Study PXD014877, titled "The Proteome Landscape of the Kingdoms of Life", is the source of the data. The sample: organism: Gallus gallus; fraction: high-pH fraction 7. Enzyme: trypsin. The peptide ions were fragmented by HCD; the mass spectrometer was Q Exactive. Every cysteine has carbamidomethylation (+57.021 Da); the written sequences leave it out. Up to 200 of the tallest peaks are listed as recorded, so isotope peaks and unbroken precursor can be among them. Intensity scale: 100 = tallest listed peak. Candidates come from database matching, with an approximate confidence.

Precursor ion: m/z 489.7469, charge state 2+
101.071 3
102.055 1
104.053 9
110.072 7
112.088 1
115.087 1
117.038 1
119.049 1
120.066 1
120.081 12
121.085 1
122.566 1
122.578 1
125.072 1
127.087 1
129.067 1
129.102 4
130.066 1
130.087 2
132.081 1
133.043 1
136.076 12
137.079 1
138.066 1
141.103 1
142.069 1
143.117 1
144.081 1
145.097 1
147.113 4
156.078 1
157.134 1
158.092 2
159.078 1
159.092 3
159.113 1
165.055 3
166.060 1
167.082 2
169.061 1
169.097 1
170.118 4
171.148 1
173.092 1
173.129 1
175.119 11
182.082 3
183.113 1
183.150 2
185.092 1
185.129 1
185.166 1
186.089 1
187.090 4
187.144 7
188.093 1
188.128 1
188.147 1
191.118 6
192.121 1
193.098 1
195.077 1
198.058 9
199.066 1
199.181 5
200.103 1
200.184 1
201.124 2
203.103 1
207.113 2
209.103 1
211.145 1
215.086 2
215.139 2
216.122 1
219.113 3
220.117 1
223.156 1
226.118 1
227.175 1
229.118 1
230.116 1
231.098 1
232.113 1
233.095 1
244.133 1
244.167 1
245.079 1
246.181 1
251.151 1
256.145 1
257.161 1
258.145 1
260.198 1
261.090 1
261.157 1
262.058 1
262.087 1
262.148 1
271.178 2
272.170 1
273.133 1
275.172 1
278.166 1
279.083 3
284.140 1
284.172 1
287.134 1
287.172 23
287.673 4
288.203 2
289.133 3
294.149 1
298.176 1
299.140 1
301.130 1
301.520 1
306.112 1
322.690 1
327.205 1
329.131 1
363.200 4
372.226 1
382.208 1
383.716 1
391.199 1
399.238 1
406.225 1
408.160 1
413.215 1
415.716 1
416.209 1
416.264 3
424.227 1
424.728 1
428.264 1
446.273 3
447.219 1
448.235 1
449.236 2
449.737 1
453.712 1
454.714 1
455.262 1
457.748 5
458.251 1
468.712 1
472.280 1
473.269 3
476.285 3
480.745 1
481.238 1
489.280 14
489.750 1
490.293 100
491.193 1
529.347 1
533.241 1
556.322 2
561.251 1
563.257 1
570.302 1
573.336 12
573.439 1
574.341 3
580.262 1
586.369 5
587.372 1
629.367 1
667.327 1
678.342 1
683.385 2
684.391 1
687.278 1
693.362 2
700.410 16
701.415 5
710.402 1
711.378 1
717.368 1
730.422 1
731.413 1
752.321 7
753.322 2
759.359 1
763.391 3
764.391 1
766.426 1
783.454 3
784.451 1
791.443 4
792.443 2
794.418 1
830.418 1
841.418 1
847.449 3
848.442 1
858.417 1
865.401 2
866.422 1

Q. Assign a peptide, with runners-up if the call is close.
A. MM[Oxidation]NGIQLR
Assignment confidence: confident

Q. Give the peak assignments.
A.
* 700.410 = y6
* 175.119 = y1
* 104.053 = M immonium
* 586.369 = y5
* 701.415 = y6 isotope
* 457.748 = parent-CH4SO²⁺
* 279.083 = b2
* 416.264 = y3
* 101.071 = Q immonium
* 783.454 = y7-CH4SO
* 847.449 = y7
* 215.086 = b2-CH4SO
* 288.203 = y2
* 683.385 = y6-NH3
* 271.178 = y2-NH3
* 158.092 = y1-NH3
* 458.251 = parent-CH4SO²⁺ isotope
* 489.750 = parent²⁺
* 415.716 = y7-NH3²⁺
* 830.418 = y7-NH3
* 424.227 = y7²⁺
* 529.347 = y4
* 587.372 = y5 isotope
* 399.238 = y3-NH3
* 784.451 = y7-CH4SO isotope
* 112.088 = R-NH3 immonium
* 413.215 = int. NGIQ
* 684.391 = y6-NH3 isotope
* 329.131 = b3-CH4SO
* 481.238 = parent-NH3²⁺
* 480.745 = parent-H2O²⁺
* 424.728 = y7²⁺ isotope